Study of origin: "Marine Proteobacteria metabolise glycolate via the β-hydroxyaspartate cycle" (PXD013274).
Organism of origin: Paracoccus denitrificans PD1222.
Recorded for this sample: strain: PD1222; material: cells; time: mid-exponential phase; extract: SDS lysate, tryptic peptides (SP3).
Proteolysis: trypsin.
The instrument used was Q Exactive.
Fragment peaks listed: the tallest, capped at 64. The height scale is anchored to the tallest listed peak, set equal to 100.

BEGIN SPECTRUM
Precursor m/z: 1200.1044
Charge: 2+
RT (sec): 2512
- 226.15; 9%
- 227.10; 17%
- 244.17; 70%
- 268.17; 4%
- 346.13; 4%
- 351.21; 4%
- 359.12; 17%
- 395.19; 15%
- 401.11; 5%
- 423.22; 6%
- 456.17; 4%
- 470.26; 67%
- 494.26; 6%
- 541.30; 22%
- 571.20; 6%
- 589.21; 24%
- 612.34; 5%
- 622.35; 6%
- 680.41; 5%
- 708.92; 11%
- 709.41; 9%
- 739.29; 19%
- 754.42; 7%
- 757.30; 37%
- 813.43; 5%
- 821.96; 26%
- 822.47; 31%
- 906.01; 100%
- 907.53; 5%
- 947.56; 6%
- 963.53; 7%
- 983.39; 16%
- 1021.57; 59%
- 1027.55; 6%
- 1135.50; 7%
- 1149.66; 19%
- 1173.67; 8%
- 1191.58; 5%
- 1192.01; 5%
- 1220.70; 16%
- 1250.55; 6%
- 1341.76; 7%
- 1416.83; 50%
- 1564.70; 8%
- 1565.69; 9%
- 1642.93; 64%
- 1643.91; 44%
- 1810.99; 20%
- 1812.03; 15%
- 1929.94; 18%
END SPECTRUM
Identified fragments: 244.17 is y2 | 470.26 is y4 | 541.30 is y5 | 612.34 is y6 | 754.42 is y8 | 1021.57 is y11 | 1149.66 is y12 | 1220.70 is y13 | 1416.83 is y15 | 708.92 is y15 2+ | 1642.93 is y17 | 821.96 is y17 2+ | 1810.99 is y19 | 906.01 is y19 2+ | 963.53 is y20 2+ | 1027.55 is y22 2+ | 346.13 is b3 | 589.21 is b6 | 757.30 is b8 | 983.39 is b10 | 1250.55 is b13 | 1929.94 is b21 | 226.15 is y2-H2O | 456.17 is b5-H2O | 571.20 is b6-H2O | 739.29 is b8-H2O | 1191.58 is p-NH3 2+ | 227.10 is int PE | 268.17 is int PVA | 359.12 is int DGAD | 395.19 is int PAPE | 423.22 is int PEPV | 494.26 is int PEPVA | 822.47 is y17 2+ isotope
Proposed peptides:
1. TEDGADPAPEPVAKPAVAAAAPEPK (confidence 0.90)
Modifications: none; Calculated monoisotopic mass: 2398.2016 Da; Precursor mass error: -3.1 ppm; Backbone bonds with an ion: 13 of 24; Observed mass: 2398.194 Da; Residues whose order the peaks leave open: T1-D3, G4-A5, P7-A8, P9-E10, P11-V12, P15-V17, P22-E23, P24-K25